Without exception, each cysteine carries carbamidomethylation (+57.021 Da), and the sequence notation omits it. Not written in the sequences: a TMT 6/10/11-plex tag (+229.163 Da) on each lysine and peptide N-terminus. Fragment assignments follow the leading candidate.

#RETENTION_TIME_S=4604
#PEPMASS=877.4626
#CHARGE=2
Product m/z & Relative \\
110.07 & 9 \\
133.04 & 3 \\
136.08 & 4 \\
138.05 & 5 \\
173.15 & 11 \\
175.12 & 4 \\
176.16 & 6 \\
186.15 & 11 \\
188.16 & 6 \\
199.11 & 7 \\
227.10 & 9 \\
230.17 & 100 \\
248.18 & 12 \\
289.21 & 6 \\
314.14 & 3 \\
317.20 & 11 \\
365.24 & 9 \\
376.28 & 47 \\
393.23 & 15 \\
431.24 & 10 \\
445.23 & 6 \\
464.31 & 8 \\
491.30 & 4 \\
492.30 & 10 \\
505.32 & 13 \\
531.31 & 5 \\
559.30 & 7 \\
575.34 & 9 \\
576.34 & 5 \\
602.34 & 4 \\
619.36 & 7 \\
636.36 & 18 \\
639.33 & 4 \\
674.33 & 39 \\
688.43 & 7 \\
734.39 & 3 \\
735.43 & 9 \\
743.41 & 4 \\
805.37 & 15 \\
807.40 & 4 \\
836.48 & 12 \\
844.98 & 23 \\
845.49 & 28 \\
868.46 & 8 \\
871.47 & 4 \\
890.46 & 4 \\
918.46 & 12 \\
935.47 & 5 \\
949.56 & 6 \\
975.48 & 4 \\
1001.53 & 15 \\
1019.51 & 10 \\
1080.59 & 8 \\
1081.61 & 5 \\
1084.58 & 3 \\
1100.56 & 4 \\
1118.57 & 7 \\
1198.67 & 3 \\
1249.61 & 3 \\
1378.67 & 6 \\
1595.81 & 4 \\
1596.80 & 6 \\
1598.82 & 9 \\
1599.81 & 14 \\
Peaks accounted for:
376.28 → y1 +K
505.32 → y2 +E
636.36 → y3 +M
735.43 → y4 +V
836.48 → y5 +T
949.56 → y6 +L
1080.59 → y7 +M
317.20 → b1 +S
431.24 → b2 +N
559.30 → b3 +Q
674.33 → b4 +D
805.37 → b5 +M
918.46 → b6 +L
1019.51 → b7 +T
1118.57 → b8 +V
1249.61 → b9 +M
1378.67 → b10 +E
1100.56 → b8-H2O
289.21 → a1
531.31 → a3
890.46 → a6
868.46 → precursor-H2O^2
230.17 → tag ion
Peptide call: SNQDMLTVMEK
Assignment confidence: very strong
PTMs: only the fixed ones | Formula: C68[13C]8H130N16[15N]2O24S2 | Precursor mass error: -2.8 ppm | Explained intensity: 54% | Bonds covered: 10 of 10 | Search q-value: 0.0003 | Protein: Serpin family G member 1 (SERPING1, A0A8P0NZC4) | Position in protein: 533-543 | Species: Canis lupus

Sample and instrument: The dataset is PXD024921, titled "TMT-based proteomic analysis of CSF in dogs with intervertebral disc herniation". Sample origin: Canis lupus familiaris. Experimental condition: material: cerebrospinal fluid; multiplexed groups: intervertebral disc herniation and healthy control, with pooled internal standard. Proteins were subjected to digestion with trypsin. Instrument used: Q Exactive Plus.